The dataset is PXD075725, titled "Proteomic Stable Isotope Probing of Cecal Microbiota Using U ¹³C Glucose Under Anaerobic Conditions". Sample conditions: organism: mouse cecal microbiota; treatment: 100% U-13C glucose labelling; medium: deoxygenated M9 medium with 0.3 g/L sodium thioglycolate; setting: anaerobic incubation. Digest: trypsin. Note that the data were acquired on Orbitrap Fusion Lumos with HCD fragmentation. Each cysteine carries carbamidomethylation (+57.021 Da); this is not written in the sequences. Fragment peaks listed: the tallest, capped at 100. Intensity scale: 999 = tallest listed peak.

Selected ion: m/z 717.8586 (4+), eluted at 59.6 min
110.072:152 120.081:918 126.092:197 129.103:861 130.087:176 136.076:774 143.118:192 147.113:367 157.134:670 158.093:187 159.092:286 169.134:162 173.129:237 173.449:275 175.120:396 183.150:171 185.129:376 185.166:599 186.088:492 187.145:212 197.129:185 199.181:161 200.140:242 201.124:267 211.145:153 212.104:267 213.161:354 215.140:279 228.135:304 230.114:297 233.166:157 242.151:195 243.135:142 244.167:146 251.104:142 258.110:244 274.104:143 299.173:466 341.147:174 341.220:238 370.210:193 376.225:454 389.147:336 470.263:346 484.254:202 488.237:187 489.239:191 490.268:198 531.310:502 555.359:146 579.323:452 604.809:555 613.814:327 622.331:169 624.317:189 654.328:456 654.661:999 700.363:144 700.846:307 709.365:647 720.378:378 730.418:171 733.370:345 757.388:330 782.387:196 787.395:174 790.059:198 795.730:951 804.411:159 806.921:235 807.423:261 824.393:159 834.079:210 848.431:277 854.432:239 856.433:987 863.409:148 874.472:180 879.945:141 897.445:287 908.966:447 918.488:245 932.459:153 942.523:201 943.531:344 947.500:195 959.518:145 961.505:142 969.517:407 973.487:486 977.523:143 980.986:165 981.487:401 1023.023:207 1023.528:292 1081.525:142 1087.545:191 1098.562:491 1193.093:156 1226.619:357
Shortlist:
1. ALNANPNEVEGFVIGGHGDTTMIPMKR: confident, 99%
PTMs: none; Precursor mass error: -0.2 ppm; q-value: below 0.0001
Peak assignments:
175.120,y1
531.310,y4
977.523,y8
700.846,y13^2
757.388,y14^2
806.921,y15^2
908.966,y17^2
973.487,y18^2
1023.023,y19^2
1087.545,y20^2
1193.093,y22^2
795.730,y22^3
185.129,b2
299.173,b3
370.210,b4
484.254,b5
824.393,b8
158.093,y1-17
959.518,y8-18
157.134,a2
228.135,int IGG
274.104,int GDT
341.147,int PNE
110.072,Imm-H
120.081,Imm-F
807.423,y15^2 M+1
1023.528,y19^2 M+1